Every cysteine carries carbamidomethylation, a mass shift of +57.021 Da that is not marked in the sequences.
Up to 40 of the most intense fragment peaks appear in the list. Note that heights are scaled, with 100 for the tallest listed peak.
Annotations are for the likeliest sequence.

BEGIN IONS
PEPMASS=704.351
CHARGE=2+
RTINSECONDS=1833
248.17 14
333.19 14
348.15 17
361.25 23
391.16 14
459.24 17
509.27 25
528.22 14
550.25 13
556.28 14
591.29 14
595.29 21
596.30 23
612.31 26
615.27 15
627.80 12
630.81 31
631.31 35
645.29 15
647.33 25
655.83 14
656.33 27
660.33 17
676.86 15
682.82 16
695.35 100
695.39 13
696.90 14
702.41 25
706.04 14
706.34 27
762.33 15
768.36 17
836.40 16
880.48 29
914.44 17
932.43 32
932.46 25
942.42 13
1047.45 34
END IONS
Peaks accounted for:
- y3 +LTK, 361.25
- y8, 880.48
- y9++ +H, 509.27
- y11++ +GD, 595.29
- y12++ +A, 630.81
- b4, 391.16
- b5 +H, 528.22
- b7 +SF, 762.33
- b9 +GI, 932.43
- b10 +D, 1047.45
- y4-NH3, 459.24
- parent-H2O++, 695.35
- y12++ 13C, 631.31
Top hit: FAGDHSFGIDLTK (medium); or FAGDHTFGVDLTK (very low)
More than one sequence is compatible with the scan.

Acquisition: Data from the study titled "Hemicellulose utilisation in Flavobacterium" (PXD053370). Biological source: Flavobacterium sp. F52. Whole-cell proteomics of Flavobacterium strains grown on xyloglucan versus glucose as sole carbon source to identify the machinery for xyloglucan utilisation. Triplicate cultures were compared by label-free quantification, revealing an induced polysaccharide utilisation locus (XyGUL). Recorded for this sample: strain: DSM2064 (UW101); material: whole cells; medium: minimal A medium with glucose. Protein cleavage by trypsin. Run on Orbitrap Fusion.